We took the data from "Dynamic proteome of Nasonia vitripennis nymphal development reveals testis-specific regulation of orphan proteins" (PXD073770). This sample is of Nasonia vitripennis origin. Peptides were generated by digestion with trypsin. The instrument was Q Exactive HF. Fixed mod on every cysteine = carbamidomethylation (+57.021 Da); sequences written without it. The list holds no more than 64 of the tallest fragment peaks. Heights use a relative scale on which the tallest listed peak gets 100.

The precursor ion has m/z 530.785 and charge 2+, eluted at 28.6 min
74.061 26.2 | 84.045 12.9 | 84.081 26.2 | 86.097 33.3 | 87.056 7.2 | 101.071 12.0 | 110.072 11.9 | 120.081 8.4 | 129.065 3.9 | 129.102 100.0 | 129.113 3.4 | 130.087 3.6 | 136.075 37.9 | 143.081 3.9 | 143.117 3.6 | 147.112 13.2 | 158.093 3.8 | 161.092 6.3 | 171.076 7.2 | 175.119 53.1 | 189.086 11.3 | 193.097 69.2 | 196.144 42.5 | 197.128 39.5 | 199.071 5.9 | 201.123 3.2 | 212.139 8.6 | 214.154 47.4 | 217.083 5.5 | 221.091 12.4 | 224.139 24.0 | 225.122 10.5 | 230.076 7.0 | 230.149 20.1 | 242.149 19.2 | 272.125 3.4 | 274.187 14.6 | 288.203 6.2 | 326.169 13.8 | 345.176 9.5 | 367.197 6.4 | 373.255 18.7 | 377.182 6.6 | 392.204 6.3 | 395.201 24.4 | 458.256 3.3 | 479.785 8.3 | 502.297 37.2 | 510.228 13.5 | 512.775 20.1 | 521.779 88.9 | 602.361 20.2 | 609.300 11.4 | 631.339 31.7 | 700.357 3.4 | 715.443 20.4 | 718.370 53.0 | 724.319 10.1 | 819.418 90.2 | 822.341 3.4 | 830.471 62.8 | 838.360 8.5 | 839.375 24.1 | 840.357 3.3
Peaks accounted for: 175.119 is y1+ +R; 274.187 is y2+ +V; 373.255 is y3+ +V; 502.297 is y4+ +E; 631.339 is y5+ +E; 718.370 is y6+ +S; 819.418 is y7+ +T; 242.149 is b2+ +QL; 158.093 is y1-NH3+; 700.357 is y6-H2O+; 224.139 is b2-H2O+; 225.122 is b2-NH3+; 326.169 is b3-NH3+; 101.071 is a1+; 214.154 is a2+; 521.779 is precursor-H2O++; 161.092 is int(TS-CO); 171.076 is int(TS-H2O); 189.086 is int(TS); 199.071 is int(SE-H2O); 217.083 is int(SE); 74.061 is immonium T; 84.045 is immonium E-H2O; 86.097 is immonium L/I; 129.113 is immonium R
Possible peptides:
- QLTSEEVVR (high, 99%)
Theoretical neutral mass: 1059.5560 Da
Share of listed intensity explained: 48%
Cleavages seen: 7 of 8
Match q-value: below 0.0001
Probable co-eluting peptide: GYNDVDGYR/2 at m/z 529.73, with 221.091 is b2+; 395.201 is y3+; 510.228 is y4+; 609.300 is y5+; 724.319 is y6+